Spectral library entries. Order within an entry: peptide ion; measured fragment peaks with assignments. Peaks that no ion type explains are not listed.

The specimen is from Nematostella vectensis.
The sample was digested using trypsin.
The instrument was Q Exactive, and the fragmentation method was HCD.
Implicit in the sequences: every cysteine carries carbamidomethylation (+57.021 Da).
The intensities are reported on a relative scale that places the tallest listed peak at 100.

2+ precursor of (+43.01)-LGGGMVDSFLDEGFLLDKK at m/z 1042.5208
147.1127	12	y1
157.0974	10	b1
214.1185	9	b2
244.1289	10	internal DK
271.1400	20	b3
275.2079	37	y2
303.1122	13	internal GGGM
328.1611	100	b4
390.2365	17	y3
459.2021	34	b5
503.3185	19	y4
558.2716	11	b6
616.4058	14	y5
706.3770	13	y12^2
763.8890	7	y13^2
813.4235	12	y14^2
820.4915	19	y7
878.9511	8	y15^2
935.9633	10	y17^2
949.5316	33	y8
964.4740	46	y18^2
1034.0107	18	precursor-NH3^2
1064.5635	32	y9
1177.6479	32	y10
1324.7166	18	y11
1411.7468	35	y12
1526.7762	50	y13
1625.8394	21	y14
Probability correct: 85%

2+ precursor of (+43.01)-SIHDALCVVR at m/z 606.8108
86.0969	100	imm. L/I
110.0715	82	imm. H
159.0764	3	internal DA-CO
175.1190	17	y1
187.0711	3	internal DA
223.1545	2	internal IH-CO
226.1193	5	b2-H2O
251.1495	5	internal IH
253.0932	16	internal HD
274.1879	4	y2
353.1911	4	a3
373.2562	3	y3
381.1869	7	b3
476.2417	5	y8-H2O^2
485.2501	82	y8^2
496.2112	6	b4
533.2850	9	y4
541.7908	5	y9^2
567.2504	3	b5
598.2928	8	precursor-NH3^2
646.3692	9	y5
717.4072	25	y6
832.4337	45	y7
969.4950	17	y8
Probability correct: 85%

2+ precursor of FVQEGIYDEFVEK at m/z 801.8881
120.0810	100	imm. F
129.1024	27	y1-H2O
130.0864	9	y1-NH3
136.0756	19	imm. Y
143.1179	15	internal GI-CO
147.1124	18	y1
171.1127	17	internal GI
219.1491	89	a2
228.1340	17	internal VQ
230.1132	9	internal QE-CO
240.0975	10	internal QE-H2O
247.1435	34	b2
258.1084	22	internal QE
258.1442	18	y2-H2O
276.1553	13	y2
315.1293	11	internal QEG
375.1974	17	b3
408.1410	10	internal YDE
522.2911	12	y4
651.3331	20	y5
669.8128	27	y11-H2O^2
766.3560	21	y6
1099.5291	38	y9
1339.6099	12	y11-NH3
1356.6318	5	y11
Probability correct: 99%

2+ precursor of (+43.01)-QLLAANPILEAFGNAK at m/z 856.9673
120.0809	42	imm. F
129.1024	18	y1-H2O
144.0765	5	a1
157.1328	4	internal LA-CO
172.0719	63	b1
183.1497	5	internal PI-CO
185.1292	4	internal LA
205.0975	3	internal FG
211.1432	3	internal PI
227.1753	3	internal LL
285.1556	100	b2
298.2153	3	internal LLA
381.2111	4	b3-NH3
389.2158	14	y4
398.2398	55	b3
469.2781	39	b4
536.2808	6	y5
540.3153	4	b5
607.3193	6	y6
736.3596	5	y7
849.4465	12	y8
1059.5842	47	y10
1173.6241	19	y11
1244.6633	17	y12
1315.6995	19	y13
Probability correct: 90%